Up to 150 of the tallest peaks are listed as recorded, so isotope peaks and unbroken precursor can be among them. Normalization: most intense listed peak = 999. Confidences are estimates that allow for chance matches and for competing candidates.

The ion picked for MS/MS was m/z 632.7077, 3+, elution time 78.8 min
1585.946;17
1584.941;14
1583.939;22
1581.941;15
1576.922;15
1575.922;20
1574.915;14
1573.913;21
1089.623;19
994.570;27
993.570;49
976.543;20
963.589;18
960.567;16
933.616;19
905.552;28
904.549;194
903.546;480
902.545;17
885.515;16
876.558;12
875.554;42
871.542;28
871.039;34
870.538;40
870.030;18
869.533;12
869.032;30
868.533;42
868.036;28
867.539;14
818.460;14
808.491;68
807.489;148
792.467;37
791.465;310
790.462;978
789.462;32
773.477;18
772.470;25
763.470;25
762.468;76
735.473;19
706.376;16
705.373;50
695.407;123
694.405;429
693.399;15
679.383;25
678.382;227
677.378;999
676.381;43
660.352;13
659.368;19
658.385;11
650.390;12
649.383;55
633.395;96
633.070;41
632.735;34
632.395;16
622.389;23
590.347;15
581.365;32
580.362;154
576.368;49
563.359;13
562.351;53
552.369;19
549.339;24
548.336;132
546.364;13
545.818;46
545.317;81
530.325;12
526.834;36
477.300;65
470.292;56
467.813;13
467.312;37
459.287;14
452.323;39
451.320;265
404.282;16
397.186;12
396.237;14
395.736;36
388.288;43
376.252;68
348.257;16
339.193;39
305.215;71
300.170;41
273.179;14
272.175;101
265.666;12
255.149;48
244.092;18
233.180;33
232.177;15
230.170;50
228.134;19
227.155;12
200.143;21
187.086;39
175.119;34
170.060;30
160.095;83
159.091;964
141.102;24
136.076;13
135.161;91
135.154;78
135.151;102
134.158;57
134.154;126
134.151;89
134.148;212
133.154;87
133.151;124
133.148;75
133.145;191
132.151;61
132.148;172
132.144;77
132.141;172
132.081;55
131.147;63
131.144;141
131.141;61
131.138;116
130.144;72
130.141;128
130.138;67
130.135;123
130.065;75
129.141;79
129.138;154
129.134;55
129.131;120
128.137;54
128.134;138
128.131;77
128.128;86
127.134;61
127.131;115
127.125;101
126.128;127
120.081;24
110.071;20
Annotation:
126.128,tag reporter
127.125,tag reporter
127.131,tag reporter
127.134,tag reporter
128.128,tag reporter
128.131,tag reporter
128.134,tag reporter
128.137,tag reporter
129.131,tag reporter
129.134,tag reporter
129.138,tag reporter
129.141,tag reporter
130.135,tag reporter
130.138,tag reporter
130.141,tag reporter
130.144,tag reporter
131.138,tag reporter
131.141,tag reporter
131.144,tag reporter
131.147,tag reporter
132.141,tag reporter
132.144,tag reporter
132.148,tag reporter
132.151,tag reporter
133.145,tag reporter
133.148,tag reporter
133.151,tag reporter
133.154,tag reporter
134.148,tag reporter
134.151,tag reporter
134.154,tag reporter
134.158,tag reporter
135.151,tag reporter
135.154,tag reporter
135.161,tag reporter
159.091,immonium W
160.095,immonium W 13C
228.134,LN internal
244.092,NE internal
272.175,IW-CO internal
273.179,IW-CO internal 13C
300.170,IW internal
305.215,intact tag
339.193,y3-NH3++
348.257,a1
376.252,b1
395.736,y4-NH3++
396.237,y4-NH3++ 13C
451.320,y1
452.323,y1 13C
459.287,b2-H2O
477.300,b2
530.325,b3-H2O
545.317,y6-NH3++
545.818,y6-NH3++ 13C
548.336,b3
549.339,b3 13C
562.351,y2-H2O
563.359,y2-H2O 13C
580.362,y2
581.365,y2 13C
649.383,a4
650.390,a4 13C
659.368,b4-H2O
677.378,b4
678.382,b4 13C
679.383,b4 13C2
694.405,y3
695.407,y3 13C
762.468,a5
763.470,a5 13C
790.462,b5
791.465,b5 13C
792.467,b5 13C2
807.489,y4
808.491,y4 13C
875.554,a6
876.558,a6 13C
903.546,b6
904.549,b6 13C
905.552,b6 13C2
976.543,y5-NH3
993.570,y5
994.570,y5 13C
1089.623,b7
Peptide candidates: {"(+304.21)-ATAELIWLNEK(+304.21)": "secure, 99%"}
Modified residues: a TMTpro tag on the N-terminus and a TMTpro tag on K11; Theoretical neutral mass: 1895.1013 Da; Intensity explained: 86%; Backbone bonds with an ion: 10 of 10; Protein: Microtubule-actin cross-linking factor 1, isoforms 1/2/3/4/5 (MACF1, Q9UPN3); Protein positions: 689-699; Precursor neutral mass: 1895.101 Da; Stretches of unproven order: none

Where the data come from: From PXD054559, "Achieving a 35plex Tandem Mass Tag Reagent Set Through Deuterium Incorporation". The biological source of the sample is Homo sapiens. Sample details: material: cells. The protein sample was treated with trypsin for digestion. The experiment used HCD for fragmentation.